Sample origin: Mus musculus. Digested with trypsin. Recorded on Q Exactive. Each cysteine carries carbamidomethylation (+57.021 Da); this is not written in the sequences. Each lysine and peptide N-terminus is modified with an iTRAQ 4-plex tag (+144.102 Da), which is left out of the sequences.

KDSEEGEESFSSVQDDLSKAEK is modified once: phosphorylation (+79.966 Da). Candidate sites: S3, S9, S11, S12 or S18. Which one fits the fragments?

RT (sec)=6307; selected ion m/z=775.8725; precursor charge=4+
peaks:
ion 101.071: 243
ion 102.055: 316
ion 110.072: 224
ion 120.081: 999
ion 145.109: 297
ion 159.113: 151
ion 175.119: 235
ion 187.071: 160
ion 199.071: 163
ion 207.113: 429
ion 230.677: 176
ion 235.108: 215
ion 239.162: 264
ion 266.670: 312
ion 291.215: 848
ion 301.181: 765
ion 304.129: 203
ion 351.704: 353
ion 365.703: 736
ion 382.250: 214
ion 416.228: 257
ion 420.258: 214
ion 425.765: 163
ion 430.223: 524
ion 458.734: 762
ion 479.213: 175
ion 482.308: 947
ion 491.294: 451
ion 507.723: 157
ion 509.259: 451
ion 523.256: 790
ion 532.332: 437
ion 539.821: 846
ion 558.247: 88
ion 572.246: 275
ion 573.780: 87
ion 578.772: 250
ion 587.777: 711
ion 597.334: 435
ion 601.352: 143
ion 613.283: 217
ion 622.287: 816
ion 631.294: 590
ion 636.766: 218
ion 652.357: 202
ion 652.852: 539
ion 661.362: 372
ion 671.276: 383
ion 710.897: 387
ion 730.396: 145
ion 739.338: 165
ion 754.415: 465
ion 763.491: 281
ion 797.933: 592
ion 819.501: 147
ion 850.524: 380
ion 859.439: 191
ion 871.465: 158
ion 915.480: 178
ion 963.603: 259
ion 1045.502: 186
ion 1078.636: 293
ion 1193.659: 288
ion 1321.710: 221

S3 carries the modification: KDS[Phospho]EEGEESFSSVQDDLSKAEK. S3 accounts for b(5)^2+ at 479.213, b(7)^2+ at 572.246 and b(8)^2+ at 636.766, which S9 cannot do. S3 accounts for b(7)^2+ at 572.246, b(8)^2+ at 636.766 and y(12)^2+ at 797.933, which S11 cannot do. The ions b(7)^2+ at 572.246, y(11)^2+ at 754.415 and y(12)^2+ at 797.933 fit S3 and not S12.

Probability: 99%
Identified fragments: 101.071 [immonium Q], 102.055 [immonium E], 120.081 [immonium F], 145.109 [whole tag], 187.071 [int. EG], 207.113 [int. SF-CO], 235.108 [int. SF], 266.670 [b(2)^2+], 291.215 [y(1)], 301.181 [b(3)-H3PO4^2+], 365.703 [b(4)-H3PO4^2+], 382.250 [y(4)^2+], 420.258 [y(2)], 425.765 [y(5)^2+], 430.223 [b(5)-H3PO4^2+], 458.734 [b(6)-H3PO4^2+], 479.213 [b(5)^2+], 482.308 [y(6)^2+], 491.294 [y(3)], 507.723 [b(6)^2+], 523.256 [b(7)-H3PO4^2+], 532.332 [b(2)], 539.821 [y(7)^2+], 572.246 [b(7)^2+], 587.777 [b(8)-H3PO4^2+], 597.334 [y(8)^2+], 601.352 [b(3)-H3PO4], 631.294 [b(9)-H3PO4^2+], 636.766 [b(8)^2+], 652.357 [y(9)-H2O^2+], 652.852 [y(9)-NH3^2+], 661.362 [y(9)^2+], 671.276 [b(9)-H2O^2+], 710.897 [y(10)^2+], 730.396 [b(4)-H3PO4], 754.415 [y(11)^2+], 763.491 [y(4)], 797.933 [y(12)^2+], 850.524 [y(5)], 859.439 [b(5)-H3PO4], 871.465 [y(13)^2+], 963.603 [y(6)], 1045.502 [b(7)-H3PO4], 1078.636 [y(7)], 1193.659 [y(8)], 1321.710 [y(9)]